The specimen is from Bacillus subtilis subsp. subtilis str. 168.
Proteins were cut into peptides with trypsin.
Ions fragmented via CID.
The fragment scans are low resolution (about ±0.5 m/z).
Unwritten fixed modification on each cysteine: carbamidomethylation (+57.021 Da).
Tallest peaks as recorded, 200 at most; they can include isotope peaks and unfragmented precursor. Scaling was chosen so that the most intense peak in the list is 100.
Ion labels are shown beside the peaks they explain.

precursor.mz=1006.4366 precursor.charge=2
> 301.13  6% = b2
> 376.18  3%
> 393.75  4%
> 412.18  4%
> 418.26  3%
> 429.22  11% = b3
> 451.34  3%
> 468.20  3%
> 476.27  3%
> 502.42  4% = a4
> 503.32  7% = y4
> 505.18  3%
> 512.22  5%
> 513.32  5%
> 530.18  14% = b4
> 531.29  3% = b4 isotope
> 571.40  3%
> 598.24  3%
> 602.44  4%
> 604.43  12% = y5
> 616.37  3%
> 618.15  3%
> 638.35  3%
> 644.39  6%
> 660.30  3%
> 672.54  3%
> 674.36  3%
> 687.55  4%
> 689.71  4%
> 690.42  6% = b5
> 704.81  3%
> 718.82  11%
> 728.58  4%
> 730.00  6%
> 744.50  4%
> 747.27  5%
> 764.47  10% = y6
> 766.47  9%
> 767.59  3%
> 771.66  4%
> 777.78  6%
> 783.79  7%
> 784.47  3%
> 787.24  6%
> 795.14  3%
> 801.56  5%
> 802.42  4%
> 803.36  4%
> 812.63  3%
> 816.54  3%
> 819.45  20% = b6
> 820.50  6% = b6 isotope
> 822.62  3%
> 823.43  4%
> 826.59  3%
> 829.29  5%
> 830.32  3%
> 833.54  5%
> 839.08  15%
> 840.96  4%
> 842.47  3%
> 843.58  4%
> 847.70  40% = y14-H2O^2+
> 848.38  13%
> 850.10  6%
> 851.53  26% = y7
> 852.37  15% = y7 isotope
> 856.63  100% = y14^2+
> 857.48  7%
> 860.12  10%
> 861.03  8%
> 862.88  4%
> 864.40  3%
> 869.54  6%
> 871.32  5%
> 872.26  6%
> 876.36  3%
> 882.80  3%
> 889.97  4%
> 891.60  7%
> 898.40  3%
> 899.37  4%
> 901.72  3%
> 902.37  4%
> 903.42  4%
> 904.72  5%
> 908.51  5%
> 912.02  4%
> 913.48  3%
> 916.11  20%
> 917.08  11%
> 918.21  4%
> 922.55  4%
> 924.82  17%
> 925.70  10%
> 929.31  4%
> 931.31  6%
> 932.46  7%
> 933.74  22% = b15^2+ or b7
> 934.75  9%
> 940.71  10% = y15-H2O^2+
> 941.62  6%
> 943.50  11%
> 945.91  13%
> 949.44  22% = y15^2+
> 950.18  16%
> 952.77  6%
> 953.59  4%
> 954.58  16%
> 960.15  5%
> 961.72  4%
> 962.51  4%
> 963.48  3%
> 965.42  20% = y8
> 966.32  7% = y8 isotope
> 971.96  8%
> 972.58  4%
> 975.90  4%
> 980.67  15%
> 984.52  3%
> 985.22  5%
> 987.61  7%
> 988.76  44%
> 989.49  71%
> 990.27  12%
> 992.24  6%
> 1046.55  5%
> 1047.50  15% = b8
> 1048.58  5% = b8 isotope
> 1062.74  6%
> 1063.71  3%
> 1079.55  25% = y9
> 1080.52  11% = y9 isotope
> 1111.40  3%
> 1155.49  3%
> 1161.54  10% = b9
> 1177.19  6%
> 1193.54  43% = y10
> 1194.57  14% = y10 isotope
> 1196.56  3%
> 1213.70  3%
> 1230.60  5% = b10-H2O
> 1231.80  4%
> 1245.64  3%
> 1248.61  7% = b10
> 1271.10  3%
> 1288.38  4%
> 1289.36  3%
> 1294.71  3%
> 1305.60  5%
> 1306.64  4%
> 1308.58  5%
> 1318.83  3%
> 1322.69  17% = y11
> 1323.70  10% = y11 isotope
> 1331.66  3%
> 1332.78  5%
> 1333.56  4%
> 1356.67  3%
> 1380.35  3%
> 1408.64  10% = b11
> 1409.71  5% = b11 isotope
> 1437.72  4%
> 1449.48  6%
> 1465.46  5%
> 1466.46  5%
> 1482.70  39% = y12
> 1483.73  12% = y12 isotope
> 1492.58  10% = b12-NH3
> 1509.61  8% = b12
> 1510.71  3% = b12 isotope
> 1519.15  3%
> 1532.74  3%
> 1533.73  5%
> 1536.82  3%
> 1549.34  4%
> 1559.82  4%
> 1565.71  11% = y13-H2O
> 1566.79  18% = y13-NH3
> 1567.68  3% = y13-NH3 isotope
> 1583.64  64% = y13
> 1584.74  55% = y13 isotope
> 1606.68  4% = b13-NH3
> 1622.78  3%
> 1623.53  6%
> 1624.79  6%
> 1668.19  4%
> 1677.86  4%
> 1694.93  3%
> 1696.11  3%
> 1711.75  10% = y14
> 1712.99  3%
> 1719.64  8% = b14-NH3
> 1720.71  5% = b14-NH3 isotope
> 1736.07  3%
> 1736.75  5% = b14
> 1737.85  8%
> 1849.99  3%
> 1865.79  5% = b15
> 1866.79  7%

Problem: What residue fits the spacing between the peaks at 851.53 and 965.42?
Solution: The gap equals 113.89 and corresponds to asparagine (N), which has a residue mass of 114.04.

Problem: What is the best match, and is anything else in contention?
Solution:
1. NWKTCENNNSCTNLEK | confident

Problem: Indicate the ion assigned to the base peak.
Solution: The peak at m/z 856.63 is y14^2+: the last 14 residues (KTCENNNSCTNLEK), charge 2+.

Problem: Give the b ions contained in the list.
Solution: b2, b3, b4, b5, b6, b8, b9, b10, b11, b12, b14 and b15.